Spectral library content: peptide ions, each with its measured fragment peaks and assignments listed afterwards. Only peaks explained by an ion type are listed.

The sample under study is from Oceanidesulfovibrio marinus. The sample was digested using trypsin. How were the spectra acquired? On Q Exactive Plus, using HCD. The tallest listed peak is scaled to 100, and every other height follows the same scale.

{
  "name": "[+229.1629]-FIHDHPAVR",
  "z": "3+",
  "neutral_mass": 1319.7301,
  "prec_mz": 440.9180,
  "Mz": [110.072,175.119,221.642,230.170,290.172,314.193,345.224,371.708,377.239,434.913,490.322,579.335,627.382,742.408],
  "int": [100,16,10,23,9,6,7,14,14,6,23,12,7,23],
  "ion": ["imm. H","y1","y4^2","cleaved tag","y5^2","b3^2","y3","b4^2","b1","precursor-H2O^3","b2","y5","b3","b4"]
}
Estimated confidence: secure, 99%

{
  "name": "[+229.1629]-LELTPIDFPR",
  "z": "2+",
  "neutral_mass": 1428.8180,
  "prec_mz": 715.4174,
  "Mz": [120.081,175.119,230.170,255.145,272.171,315.259,326.170,343.254,419.239,472.296,585.381,686.429,958.540,1011.592,1087.577],
  "int": [49,27,88,22,10,9,9,17,100,20,14,29,7,39,8],
  "ion": ["imm. F","y1","cleaved tag","y2-NH3","y2","a1","internal PID","b1","y3","b2","b3","b4","y8","b7","y9"]
}
Estimated confidence: secure, 99%

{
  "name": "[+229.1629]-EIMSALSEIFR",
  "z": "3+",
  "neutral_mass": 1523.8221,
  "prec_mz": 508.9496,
  "Mz": [104.053,120.081,175.119,230.170,305.160,322.187,359.213,435.271,472.296,564.313,603.338,651.346,672.360,690.372,743.396,761.408,764.431,922.503],
  "int": [15,56,28,26,16,20,16,29,38,22,25,100,30,39,9,56,24,9],
  "ion": ["imm. M","imm. F","y1","cleaved tag","y2-NH3","y2","b1","y3","b2","y4","b3","y5","b4-H2O","b4","b5-H2O","b5","y6","y8"]
}
Estimated confidence: secure, 99%